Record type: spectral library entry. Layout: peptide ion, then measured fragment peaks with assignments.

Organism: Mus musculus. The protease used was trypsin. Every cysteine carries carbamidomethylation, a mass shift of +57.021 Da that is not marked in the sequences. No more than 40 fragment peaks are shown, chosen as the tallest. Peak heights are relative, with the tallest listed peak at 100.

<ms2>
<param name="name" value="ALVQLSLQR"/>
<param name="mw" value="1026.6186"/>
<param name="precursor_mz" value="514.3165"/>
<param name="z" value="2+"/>
<mass>101.071 102.055 110.072 117.102 120.081 127.087 129.102 130.087 136.076 143.118 147.113 157.133 158.092 173.129 175.119 185.128 185.164 197.128 199.180 201.123 211.108 228.134 232.140 234.146 239.175 242.150 284.197 286.151 303.177 341.218 363.716 416.261 503.293 616.377 726.425 727.409 744.436 757.385 802.418 843.504</mass>
<h>8 4 14 8 15 4 18 4 13 4 8 70 4 5 29 78 7 8 7 6 7 30 4 4 5 6 11 7 9 5 19 10 61 88 7 25 100 6 4 59</h>
<label>"Imm-Q" "" "" "" "" "" "" "" "" "" "" "a2" "y1-NH3" "LS-CO internal" "y1" "b2" "" "" "" "LS internal" "" "VQ internal" "" "" "" "QL internal" "b3" "y2-NH3" "y2" "LVQ internal" "y6-H2O^2" "y3" "y4" "y5" "y6-H2O" "y6-NH3" "y6" "" "" "y7"</label>
</ms2>
Chance of being right: 99%

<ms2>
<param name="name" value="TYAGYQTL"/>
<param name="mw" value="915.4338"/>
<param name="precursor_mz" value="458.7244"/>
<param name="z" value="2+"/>
<mass>101.071 102.055 110.072 120.081 129.102 130.086 132.102 136.076 143.118 147.113 157.133 158.093 171.149 173.128 175.119 183.149 185.128 187.144 193.097 197.128 215.138 221.128 226.118 233.149 237.123 263.139 265.118 292.128 326.171 345.224 356.720 393.175 401.215 402.245 482.235 503.293 630.303 708.369 719.367 731.352</mass>
<h>19 14 29 96 100 12 29 66 12 15 36 12 13 13 47 12 16 29 13 13 24 12 13 25 97 12 23 18 14 24 11 11 16 17 14 28 17 11 11 34</h>
<label>"Imm-Q" "" "" "" "" "" "y1" "Imm-Y" "" "" "" "" "" "" "" "" "" "" "" "" "y2-H2O" "" "" "y2" "a2" "" "b2" "YAG internal" "" "" "" "b4" "" "" "" "" "" "" "" ""</label>
</ms2>
Chance of being right: 98%

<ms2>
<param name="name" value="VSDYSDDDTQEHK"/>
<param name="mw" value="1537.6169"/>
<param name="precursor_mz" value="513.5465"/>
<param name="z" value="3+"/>
<mass>102.055 110.072 129.102 136.076 147.113 157.060 159.076 159.112 175.118 187.107 199.070 203.066 217.081 223.155 227.065 245.075 251.102 251.149 284.170 298.103 301.130 397.205 415.218 480.733 504.765 524.266 638.307 639.310 673.358 709.344 710.348 711.352 758.379 774.407 781.383 782.386 871.473 872.376 987.405 1074.427</mass>
<h>16 63 39 100 21 14 14 26 39 15 15 17 16 22 15 17 54 16 18 19 18 37 23 15 41 22 37 44 17 18 27 29 46 16 16 40 17 14 25 34</h>
<label>"Imm-E" "Imm-H" "y1-H2O" "Imm-Y" "y1" "" "" "a2" "" "b2" "" "" "" "" "" "" "" "" "y2" "" "" "" "" "" "" "" "" "" "" "" "" "" "" "" "" "" "" "y7" "y8" "y9"</label>
</ms2>
Chance of being right: 99%

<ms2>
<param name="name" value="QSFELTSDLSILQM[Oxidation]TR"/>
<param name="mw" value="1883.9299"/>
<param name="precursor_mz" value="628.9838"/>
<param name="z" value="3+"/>
<mass>120.081 129.102 147.113 173.128 175.119 201.123 229.118 246.181 276.167 277.118 286.139 316.150 332.676 361.209 399.227 423.202 432.244 475.181 487.261 492.207 514.248 545.330 551.260 587.280 588.269 600.347 605.294 664.344 689.313 713.432 715.434 777.429 800.462 830.460 864.459 890.390 908.397 943.544 1058.572 1090.499</mass>
<h>22 8 6 100 9 46 9 11 6 7 5 41 6 6 5 9 10 7 20 6 6 14 34 6 6 30 5 39 5 11 25 11 16 35 17 9 10 17 44 7</h>
<label>"Imm-F" "" "" "" "y1" "" "" "" "y2" "" "" "" "y5^2" "" "" "y3" "" "b4-NH3" "y4-CH4SO" "b4" "" "" "y4" "b5-H2O" "b5-NH3" "y5-CH4SO" "b5" "y5" "b6-NH3" "y6-CH4SO" "" "y6" "y7-CH4SO" "" "y7" "b8-H2O" "b8" "" "" "b10-H2O"</label>
</ms2>
Chance of being right: 99%